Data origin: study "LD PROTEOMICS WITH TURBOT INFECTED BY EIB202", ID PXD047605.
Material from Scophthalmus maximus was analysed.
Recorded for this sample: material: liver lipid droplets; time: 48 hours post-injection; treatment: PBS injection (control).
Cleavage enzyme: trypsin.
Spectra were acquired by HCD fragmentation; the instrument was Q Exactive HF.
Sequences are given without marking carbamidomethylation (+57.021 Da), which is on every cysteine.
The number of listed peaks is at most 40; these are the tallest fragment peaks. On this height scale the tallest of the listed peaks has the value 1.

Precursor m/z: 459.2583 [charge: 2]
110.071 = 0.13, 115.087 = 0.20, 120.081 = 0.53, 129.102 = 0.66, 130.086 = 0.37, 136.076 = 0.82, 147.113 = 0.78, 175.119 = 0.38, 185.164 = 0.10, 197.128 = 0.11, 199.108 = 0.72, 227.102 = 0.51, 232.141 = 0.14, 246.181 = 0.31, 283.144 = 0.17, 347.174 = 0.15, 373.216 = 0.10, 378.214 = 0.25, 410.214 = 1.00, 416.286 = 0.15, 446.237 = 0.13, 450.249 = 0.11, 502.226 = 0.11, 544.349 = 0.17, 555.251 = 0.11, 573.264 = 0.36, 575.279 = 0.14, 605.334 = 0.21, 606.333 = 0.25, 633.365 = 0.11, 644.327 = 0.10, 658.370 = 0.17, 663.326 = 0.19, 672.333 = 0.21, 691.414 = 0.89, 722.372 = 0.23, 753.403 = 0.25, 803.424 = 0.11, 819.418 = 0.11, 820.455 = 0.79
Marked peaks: 147.113 = y1 | 246.181 = y2 | 416.286 = y4 | 544.349 = y5 | 691.414 = y6 | 820.455 = y7 | 227.102 = b2 | 502.226 = b4 | 573.264 = b5 | 672.333 = b6 | 129.102 = y1-H2O | 130.086 = y1-NH3 | 803.424 = y7-NH3 | 555.251 = b5-H2O | 199.108 = a2 | 450.249 = p-H2O++ | 347.174 = internal FQA | 446.237 = internal FQAV | 120.081 = Imm-F
First choice: PEFQAVVK
P(correct): 99%
Backbone bonds with an ion: 7 of 7; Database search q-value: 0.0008; Neutral mass: 916.502 Da; Order not shown by the fragments: none